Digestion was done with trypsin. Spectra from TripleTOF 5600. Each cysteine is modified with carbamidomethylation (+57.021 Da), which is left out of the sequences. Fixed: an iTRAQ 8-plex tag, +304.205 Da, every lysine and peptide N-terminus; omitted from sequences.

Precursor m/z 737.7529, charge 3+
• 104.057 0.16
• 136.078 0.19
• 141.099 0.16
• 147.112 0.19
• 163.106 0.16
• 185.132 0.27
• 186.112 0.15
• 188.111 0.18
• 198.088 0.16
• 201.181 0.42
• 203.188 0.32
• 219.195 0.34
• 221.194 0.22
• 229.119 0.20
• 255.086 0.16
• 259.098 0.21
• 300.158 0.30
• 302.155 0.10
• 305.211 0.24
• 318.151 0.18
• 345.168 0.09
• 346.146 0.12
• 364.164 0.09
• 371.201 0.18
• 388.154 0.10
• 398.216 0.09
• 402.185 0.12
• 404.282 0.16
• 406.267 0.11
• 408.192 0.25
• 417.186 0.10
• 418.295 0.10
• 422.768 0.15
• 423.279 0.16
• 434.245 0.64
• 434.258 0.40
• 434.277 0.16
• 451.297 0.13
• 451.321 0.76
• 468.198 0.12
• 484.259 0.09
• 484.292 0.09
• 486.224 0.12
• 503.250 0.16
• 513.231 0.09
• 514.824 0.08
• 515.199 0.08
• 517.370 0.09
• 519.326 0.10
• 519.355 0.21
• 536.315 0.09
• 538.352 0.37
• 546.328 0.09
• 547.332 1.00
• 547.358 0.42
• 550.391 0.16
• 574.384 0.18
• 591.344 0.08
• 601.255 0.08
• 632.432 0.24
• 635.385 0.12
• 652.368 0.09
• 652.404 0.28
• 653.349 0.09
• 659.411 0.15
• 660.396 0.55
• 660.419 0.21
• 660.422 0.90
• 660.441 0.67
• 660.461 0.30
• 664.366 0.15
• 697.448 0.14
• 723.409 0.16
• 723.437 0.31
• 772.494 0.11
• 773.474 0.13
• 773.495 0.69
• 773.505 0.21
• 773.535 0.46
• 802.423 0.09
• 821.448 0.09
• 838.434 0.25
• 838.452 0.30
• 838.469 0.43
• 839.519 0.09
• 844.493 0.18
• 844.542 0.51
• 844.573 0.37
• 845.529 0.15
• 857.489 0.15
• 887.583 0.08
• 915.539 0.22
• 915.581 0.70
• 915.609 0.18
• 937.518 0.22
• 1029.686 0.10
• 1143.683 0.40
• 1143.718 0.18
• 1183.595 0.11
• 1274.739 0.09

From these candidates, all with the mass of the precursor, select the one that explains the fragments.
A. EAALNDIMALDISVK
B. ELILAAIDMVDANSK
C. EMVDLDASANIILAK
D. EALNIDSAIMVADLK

ELILAAIDMVDANSK, option B. Counting the matched b and y ions gives 3 for A, 15 for B, 4 for C and 3 for D.

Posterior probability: 99%
Explained peaks: 451.321 y1 +K; 538.352 y2 +S; 652.404 y3 +N; 723.437 y4 +A; 838.452 y5 +D; 937.518 y6 +V; 1183.595 y8 +DM; 434.258 b1 +E; 547.332 b2 +L; 660.422 b3 +I; 773.505 b4 +L; 844.542 b5 +A; 915.581 b6 +A; 1143.683 b8 +ID; 1274.739 b9 +M; 406.267 a1; 632.432 a3; 887.583 a6; 346.146 DMV internal; 305.211 tag ion